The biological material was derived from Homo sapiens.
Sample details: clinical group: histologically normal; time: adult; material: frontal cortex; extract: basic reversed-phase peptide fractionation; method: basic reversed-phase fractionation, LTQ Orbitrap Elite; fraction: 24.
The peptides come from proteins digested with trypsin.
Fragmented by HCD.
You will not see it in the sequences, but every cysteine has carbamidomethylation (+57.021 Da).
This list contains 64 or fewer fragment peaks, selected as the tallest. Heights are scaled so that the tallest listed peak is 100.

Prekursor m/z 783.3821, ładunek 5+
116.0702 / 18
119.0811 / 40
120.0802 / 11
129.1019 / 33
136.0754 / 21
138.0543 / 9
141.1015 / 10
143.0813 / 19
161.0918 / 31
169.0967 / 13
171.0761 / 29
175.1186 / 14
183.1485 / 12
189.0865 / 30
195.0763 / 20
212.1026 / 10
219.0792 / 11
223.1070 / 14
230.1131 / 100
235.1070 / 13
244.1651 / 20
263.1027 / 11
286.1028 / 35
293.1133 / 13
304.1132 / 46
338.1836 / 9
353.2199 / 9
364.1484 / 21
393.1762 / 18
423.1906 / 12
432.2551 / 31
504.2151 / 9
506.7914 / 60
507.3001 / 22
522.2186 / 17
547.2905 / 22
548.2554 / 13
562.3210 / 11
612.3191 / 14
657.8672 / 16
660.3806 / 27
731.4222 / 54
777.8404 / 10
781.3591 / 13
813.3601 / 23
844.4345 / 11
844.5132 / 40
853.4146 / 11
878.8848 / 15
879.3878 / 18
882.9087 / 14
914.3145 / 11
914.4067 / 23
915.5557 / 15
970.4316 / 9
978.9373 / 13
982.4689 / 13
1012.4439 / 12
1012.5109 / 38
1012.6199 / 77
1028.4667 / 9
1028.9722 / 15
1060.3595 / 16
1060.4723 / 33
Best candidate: STDFAPIKEDFGQEKKTDDVEAM[Oxidation]SSQPALALDERK (toss-up)
Peaks accounted for: [(506.79, "y(9)++"), (304.11, "b(3)"), (286.10, "b(3)-H2O"), (129.10, "y(1)-H2O"), (432.26, "y(3)"), (161.09, "a(2)"), (189.09, "b(2)"), (171.08, "b(2)-H2O"), (364.15, "int(TDF)"), (522.22, "b(5)"), (120.08, "imm. F"), (353.22, "int(PALA)")]